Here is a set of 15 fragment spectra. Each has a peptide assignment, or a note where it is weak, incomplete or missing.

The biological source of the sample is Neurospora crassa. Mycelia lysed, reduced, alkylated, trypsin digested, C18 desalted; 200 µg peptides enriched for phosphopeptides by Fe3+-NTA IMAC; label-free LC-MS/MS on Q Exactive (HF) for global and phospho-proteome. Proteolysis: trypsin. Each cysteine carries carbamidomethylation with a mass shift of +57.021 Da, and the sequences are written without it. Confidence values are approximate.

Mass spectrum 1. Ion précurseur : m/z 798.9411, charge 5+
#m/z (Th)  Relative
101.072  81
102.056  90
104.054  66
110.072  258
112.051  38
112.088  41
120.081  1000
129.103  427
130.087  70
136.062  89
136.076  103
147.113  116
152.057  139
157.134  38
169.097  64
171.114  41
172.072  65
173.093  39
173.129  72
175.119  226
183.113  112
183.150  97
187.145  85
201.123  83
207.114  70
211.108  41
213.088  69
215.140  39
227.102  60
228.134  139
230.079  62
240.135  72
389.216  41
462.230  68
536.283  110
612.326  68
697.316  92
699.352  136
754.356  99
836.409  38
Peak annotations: 175.12 -> y1, 612.33 -> y5, 699.35 -> y6, 836.41 -> y7, 462.23 -> y8^2, 697.32 -> y12^2, 228.13 -> b2, 211.11 -> b2-NH3, 101.07 -> Imm-Q, 102.06 -> Imm-E, 110.07 -> Imm-H, 112.09 -> Imm-R-NH3
First choice: INGDNDAGSETSSIHQT(+79.97)PHTNGGINPEEDSHSSVHNR, unlikely, 25%; or INGDNDAGSETSS(+79.97)IHQTPHTNGGINPEEDSHSSVHNR, unlikely, 10%; or INGDNDAGSETS(+79.97)SIHQTPHTNGGINPEEDSHSSVHNR, unlikely, 5%; or INGDNDAGS(+79.97)ETSSIHQTPHTNGGINPEEDSHSSVHNR, unlikely, 5%

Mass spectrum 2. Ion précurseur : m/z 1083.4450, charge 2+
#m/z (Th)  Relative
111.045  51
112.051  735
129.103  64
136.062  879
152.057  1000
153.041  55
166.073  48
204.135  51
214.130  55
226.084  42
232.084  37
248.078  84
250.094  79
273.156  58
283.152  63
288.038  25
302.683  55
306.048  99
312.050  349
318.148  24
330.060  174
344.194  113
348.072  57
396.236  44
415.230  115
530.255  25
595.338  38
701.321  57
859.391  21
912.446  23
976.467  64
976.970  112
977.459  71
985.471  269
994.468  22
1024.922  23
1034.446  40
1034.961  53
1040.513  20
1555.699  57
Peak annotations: 204.14 -> y2, 214.13 -> b2, 129.10 -> y1-H2O, 273.16 -> y3-H3PO4, 344.19 -> y4-H3PO4, 415.23 -> y5-H3PO4, 530.26 -> y6-H3PO4, 701.32 -> y8-H3PO4, 859.39 -> y10-H3PO4, 283.15 -> b3-H3PO4, 396.24 -> b4-H3PO4, 595.34 -> b6-H3PO4, 912.45 -> b9-H3PO4, 1040.51 -> b10-H3PO4, 1555.70 -> b16-H3PO4, 1034.45 -> p-H3PO4^2
First choice: RGS(+79.97)LAQTSEQASAGNDAAS(+79.97)GK, probable, 85%

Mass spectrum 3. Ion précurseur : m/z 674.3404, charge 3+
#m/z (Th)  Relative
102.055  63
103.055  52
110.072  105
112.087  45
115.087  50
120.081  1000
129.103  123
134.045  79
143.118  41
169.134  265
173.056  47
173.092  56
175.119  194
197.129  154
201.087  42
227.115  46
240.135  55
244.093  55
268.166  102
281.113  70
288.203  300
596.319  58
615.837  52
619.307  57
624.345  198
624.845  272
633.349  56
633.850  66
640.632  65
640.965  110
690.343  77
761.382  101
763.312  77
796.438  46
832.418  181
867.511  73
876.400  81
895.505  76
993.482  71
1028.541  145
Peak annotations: 175.12 -> y1, 288.20 -> y2, 619.31 -> y5, 690.34 -> y6, 761.38 -> y7, 832.42 -> y8, 1028.54 -> y10, 993.48 -> b9, 596.32 -> b6-H3PO4, 763.31 -> b7-H2O, 796.44 -> b8-H3PO4, 876.40 -> b8-H2O, 895.51 -> b9-H3PO4, 115.09 -> a2, 268.17 -> internal-PVA, 102.06 -> Imm-E, 112.09 -> Imm-R-NH3
First choice: AARDS(+79.97)LSLVPVAAASEDLR, probable, 95%

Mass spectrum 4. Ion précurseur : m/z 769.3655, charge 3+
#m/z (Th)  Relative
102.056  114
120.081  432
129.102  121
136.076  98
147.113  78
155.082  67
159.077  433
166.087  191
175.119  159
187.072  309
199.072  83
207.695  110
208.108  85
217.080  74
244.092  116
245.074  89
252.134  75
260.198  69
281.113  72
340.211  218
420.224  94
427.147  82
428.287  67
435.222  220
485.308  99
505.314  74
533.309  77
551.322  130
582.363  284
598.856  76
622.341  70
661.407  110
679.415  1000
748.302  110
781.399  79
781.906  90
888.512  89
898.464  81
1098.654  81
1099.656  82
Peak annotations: 147.11 -> y1, 260.20 -> y2, 428.29 -> y4, 485.31 -> y5, 582.36 -> y6, 679.42 -> y7, 340.21 -> y7^2, 187.07 -> b2, 244.09 -> b3, 129.10 -> y1-H2O, 159.08 -> a2, 155.08 -> internal-PG, 199.07 -> internal-TD-H2O, 217.08 -> internal-TD, 252.13 -> internal-PPG, 420.22 -> internal-PPGPA, 533.31 -> internal-PPGPAL, 748.30 -> internal-PRT(+79.97)PTD
First choice: DAGSGS(+79.97)LPRT(+79.97)PTDLVPPGPALK, unlikely, 30%; or DAGS(+79.97)GSLPRT(+79.97)PTDLVPPGPALK, unlikely, 20%; or DAGSGSLPRT(+79.97)PT(+79.97)DLVPPGPALK, unlikely, 15%; or DAGSGS(+79.97)LPRTPT(+79.97)DLVPPGPALK, unlikely, 10%

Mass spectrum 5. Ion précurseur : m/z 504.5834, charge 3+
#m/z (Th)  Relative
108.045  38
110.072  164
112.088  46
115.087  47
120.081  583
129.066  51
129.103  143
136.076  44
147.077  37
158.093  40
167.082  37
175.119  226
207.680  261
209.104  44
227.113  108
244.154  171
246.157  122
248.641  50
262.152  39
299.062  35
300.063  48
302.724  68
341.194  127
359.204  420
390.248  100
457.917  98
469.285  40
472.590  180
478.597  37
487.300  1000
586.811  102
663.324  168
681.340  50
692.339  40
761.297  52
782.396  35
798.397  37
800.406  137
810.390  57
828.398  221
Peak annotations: 390.25 -> y3, 487.30 -> y4, 244.15 -> y4^2, 129.10 -> y1-H2O, 469.29 -> y4-H2O, 681.34 -> b7-H3PO4, 761.30 -> b7-H2O, 828.40 -> b8-H3PO4, 341.19 -> internal-SRP, 112.09 -> Imm-R-NH3, 120.08 -> Imm-F
First choice: S(+79.97)SSRPPSFVPSRK, unlikely, 30%; or SSS(+79.97)RPPSFVPSRK, unlikely, 25%; or SSSRPPS(+79.97)FVPSRK, unlikely, 15%; or SS(+79.97)SRPPSFVPSRK, unlikely, 15%

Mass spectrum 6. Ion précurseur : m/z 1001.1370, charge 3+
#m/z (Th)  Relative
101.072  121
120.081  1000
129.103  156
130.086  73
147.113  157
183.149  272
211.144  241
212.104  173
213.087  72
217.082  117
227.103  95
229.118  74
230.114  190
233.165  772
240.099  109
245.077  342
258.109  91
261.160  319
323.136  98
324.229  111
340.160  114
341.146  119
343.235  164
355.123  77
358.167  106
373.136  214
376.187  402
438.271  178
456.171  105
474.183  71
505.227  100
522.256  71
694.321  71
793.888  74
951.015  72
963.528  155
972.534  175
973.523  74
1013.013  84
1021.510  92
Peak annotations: 147.11 -> y1, 343.24 -> y3, 694.32 -> y6, 261.16 -> b2, 376.19 -> b3, 505.23 -> b4, 129.10 -> y1-H2O, 130.09 -> y1-NH3, 233.17 -> a2, 183.15 -> internal-PI-CO, 211.14 -> internal-PI, 212.10 -> internal-NP, 217.08 -> internal-DE-CO, 227.10 -> internal-PE, 229.12 -> internal-LD, 230.11 -> internal-QT, 240.10 -> internal-EQ-H2O, 245.08 -> internal-DE, 258.11 -> internal-EQ, 323.14 -> internal-NPE-H2O, 324.23 -> internal-PIL, 341.15 -> internal-NPE, 355.12 -> internal-DEQ-H2O, 373.14 -> internal-DEQ, 438.27 -> internal-PILN, 474.18 -> internal-DEQT, 101.07 -> Imm-Q, 120.08 -> Imm-F
First choice: FLDEQTQPILNPETEKTS(+79.97)RPSS(+79.97)PVK, unlikely, 30%; or FLDEQTQPILNPETEKT(+79.97)SRPSS(+79.97)PVK, unlikely, 20%; or FLDEQTQPILNPET(+79.97)EKTSRPSS(+79.97)PVK, unlikely, 15%; or FLDEQTQPILNPETEKTSRPS(+79.97)S(+79.97)PVK, unlikely, 5%

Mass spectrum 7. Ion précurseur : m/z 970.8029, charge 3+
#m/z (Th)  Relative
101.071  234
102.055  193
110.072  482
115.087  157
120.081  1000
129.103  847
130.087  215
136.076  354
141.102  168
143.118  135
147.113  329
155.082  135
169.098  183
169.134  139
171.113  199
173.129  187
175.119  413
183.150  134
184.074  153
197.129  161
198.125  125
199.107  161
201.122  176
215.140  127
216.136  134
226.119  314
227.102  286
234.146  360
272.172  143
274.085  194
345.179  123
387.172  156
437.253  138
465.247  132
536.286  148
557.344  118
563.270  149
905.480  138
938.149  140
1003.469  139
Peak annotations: 147.11 -> y1, 234.15 -> y2, 563.27 -> y5, 1003.47 -> y9, 465.25 -> b4, 536.29 -> b5, 129.10 -> y1-H2O, 130.09 -> y1-NH3, 216.14 -> y2-H2O, 345.18 -> y3-H2O, 905.48 -> b17-H3PO4^2, 437.25 -> a4, 938.15 -> p-H3PO4^3, 101.07 -> Imm-Q, 102.06 -> Imm-E, 110.07 -> Imm-H
First choice: VLDHAKEEQGLPVRPAS(+79.97)PVEDAEESK, possible, 60%

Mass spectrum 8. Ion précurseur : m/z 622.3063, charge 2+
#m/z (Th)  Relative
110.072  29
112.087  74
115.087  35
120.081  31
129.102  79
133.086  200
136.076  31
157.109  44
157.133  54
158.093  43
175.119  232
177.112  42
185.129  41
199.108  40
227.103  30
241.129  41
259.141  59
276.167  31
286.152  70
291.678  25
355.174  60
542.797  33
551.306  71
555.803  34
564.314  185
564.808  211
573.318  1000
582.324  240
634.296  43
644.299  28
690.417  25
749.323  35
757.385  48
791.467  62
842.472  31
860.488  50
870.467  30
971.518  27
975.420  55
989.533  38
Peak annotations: 175.12 -> y1, 276.17 -> y2, 690.42 -> y6, 791.47 -> y7, 286.15 -> b2, 157.11 -> y1-H2O, 158.09 -> y1-NH3, 259.14 -> y2-NH3, 860.49 -> y8-H3PO4, 989.53 -> y9-H3PO4, 355.17 -> b3-H3PO4, 644.30 -> b6-H3PO4, 757.39 -> b7-H3PO4, 870.47 -> b8-H3PO4, 971.52 -> b9-H3PO4, 573.32 -> p-H3PO4^2, 112.09 -> Imm-R-NH3
First choice: RES(+79.97)TTSLITR, confident, 98%

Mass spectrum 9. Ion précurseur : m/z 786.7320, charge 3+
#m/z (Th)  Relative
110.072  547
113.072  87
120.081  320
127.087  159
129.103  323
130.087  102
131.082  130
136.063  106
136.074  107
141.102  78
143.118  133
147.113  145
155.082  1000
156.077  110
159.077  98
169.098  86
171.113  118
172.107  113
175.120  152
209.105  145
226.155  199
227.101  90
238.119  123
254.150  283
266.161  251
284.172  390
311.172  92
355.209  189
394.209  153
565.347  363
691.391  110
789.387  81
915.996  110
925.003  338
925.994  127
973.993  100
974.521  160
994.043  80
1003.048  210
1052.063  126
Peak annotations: 147.11 -> y1, 284.17 -> y2, 355.21 -> y3, 565.35 -> y5, 973.99 -> y19^2, 159.08 -> b2, 129.10 -> y1-H2O, 130.09 -> y1-NH3, 266.16 -> y2-H2O, 691.39 -> y7-H3PO4, 925.00 -> y19-H3PO4^2, 1003.05 -> y21-H3PO4^2, 238.12 -> b3-H2O, 394.21 -> b5-H2O, 131.08 -> a2, 127.09 -> internal-PG-CO, 143.12 -> internal-LG-CO, 155.08 -> internal-PG, 171.11 -> internal-LG, 209.11 -> internal-AH, 254.15 -> internal-PGV, 311.17 -> internal-PGVG, 110.07 -> Imm-H
First choice: GTPGVGTTIRPTSGSSLGS(+79.97)PLAHK, likely, 80%

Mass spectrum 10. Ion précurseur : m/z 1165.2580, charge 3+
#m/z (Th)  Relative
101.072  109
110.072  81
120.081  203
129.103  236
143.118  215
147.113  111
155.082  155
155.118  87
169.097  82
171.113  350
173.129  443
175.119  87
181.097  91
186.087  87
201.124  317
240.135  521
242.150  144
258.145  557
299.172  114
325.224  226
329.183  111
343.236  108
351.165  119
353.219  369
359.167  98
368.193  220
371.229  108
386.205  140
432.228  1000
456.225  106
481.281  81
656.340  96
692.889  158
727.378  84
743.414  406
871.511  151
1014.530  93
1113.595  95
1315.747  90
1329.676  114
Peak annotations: 147.11 -> y1, 432.23 -> y4, 743.41 -> y7, 871.51 -> y8, 1315.75 -> y12, 171.11 -> b2, 258.15 -> b3, 371.23 -> b4, 129.10 -> y1-H2O, 692.89 -> y13-H3PO4^2, 240.14 -> b3-H2O, 353.22 -> b4-H2O, 481.28 -> b5-H2O, 143.12 -> a2, 343.24 -> a4, 155.08 -> internal-PG, 173.13 -> internal-LS-CO, 201.12 -> internal-LS, 242.15 -> internal-IQ, 329.18 -> internal-SIQ, 386.21 -> internal-NSLA, 456.23 -> internal-PPFN, 656.34 -> internal-PPFNSL, 101.07 -> Imm-Q, 120.08 -> Imm-F
First choice: GLSIQPPFNSLASSLVSEPSS(+79.97)PSFIKPTIPGMK, likely, 75%

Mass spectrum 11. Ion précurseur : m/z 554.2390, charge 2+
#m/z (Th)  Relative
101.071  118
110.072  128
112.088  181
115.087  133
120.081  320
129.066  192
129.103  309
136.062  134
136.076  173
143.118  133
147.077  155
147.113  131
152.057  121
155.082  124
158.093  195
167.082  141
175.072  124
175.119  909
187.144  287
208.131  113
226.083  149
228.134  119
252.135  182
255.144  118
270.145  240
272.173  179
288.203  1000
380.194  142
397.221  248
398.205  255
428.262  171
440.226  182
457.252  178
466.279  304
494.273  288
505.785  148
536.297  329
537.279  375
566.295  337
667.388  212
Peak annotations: 175.12 -> y1, 288.20 -> y2, 566.30 -> y4, 175.07 -> b2, 158.09 -> y1-NH3, 147.08 -> a2, 112.09 -> Imm-R-NH3, 136.08 -> Imm-Y
First choice: SSSS(+79.97)LYDLR, possible, 60%; or SSS(+79.97)SLYDLR, unlikely, 35%

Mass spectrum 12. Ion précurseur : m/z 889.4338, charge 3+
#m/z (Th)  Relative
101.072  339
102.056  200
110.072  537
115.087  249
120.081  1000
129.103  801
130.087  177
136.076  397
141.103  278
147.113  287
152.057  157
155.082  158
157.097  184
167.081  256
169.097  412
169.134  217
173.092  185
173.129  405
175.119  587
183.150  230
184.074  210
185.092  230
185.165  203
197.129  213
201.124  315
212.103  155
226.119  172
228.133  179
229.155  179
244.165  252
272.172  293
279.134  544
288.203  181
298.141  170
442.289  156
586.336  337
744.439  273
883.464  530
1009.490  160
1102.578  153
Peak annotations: 175.12 -> y1, 744.44 -> y7, 1102.58 -> y11, 101.07 -> Imm-Q, 102.06 -> Imm-E, 120.08 -> Imm-F
First choice: RGES(+79.97)FPNLVGLAQDSAEAPVTGSKR, possible, 60%

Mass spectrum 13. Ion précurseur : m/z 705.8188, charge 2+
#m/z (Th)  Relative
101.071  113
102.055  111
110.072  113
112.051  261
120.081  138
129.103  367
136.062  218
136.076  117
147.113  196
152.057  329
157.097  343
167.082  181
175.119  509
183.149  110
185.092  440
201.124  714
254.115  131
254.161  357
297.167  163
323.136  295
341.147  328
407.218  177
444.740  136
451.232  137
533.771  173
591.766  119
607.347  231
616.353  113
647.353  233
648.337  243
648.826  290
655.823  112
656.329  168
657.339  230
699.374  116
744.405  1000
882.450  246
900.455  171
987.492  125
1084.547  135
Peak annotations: 175.12 -> y1, 451.23 -> y3, 647.35 -> y5, 744.41 -> y6, 591.77 -> y10^2, 407.22 -> y7-H3PO4^2, 900.46 -> y8-H3PO4, 987.49 -> y9-H3PO4, 1084.55 -> y10-H3PO4, 201.12 -> a2, 102.06 -> Imm-E, 120.08 -> Imm-F
First choice: DIPSSS(+79.97)PPVFER, probable, 95%

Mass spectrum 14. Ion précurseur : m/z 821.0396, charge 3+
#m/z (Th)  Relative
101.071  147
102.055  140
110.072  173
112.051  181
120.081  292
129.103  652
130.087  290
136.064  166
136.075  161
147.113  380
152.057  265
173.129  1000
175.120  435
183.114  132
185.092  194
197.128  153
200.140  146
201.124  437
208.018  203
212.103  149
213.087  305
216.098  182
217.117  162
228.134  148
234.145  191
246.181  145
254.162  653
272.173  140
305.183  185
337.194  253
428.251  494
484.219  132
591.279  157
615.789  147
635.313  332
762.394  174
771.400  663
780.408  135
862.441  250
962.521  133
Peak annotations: 147.11 -> y1, 246.18 -> y2, 201.12 -> b2, 129.10 -> y1-H2O, 130.09 -> y1-NH3, 615.79 -> y11-H3PO4^2, 183.11 -> b2-H2O, 173.13 -> a2
First choice: TVDSLSTNITTPDLS(+79.97)DCDSLVK, possible, 40%; or TVDSLSTNITTPDLSDCDS(+79.97)LVK, unlikely, 15%

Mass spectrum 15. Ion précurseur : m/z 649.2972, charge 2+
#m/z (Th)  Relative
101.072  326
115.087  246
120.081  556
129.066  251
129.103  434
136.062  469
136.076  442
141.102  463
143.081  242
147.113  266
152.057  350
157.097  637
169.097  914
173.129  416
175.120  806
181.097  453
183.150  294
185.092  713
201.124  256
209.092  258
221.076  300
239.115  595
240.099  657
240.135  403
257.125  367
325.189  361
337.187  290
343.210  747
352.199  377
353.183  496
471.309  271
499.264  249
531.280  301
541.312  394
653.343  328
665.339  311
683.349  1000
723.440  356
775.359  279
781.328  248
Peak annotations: 175.12 -> y1, 343.21 -> y3, 781.33 -> y7, 257.13 -> b2, 239.12 -> b2-H2O, 240.10 -> b2-NH3, 352.20 -> b3-H2O, 353.18 -> b3-NH3, 499.26 -> b4-H2O, 683.35 -> b6-H2O, 101.07 -> a1, 120.08 -> Imm-F
First choice: QQLFPSSS(+79.97)PAR, likely, 70%; or QQLFPSS(+79.97)SPAR, unlikely, 20%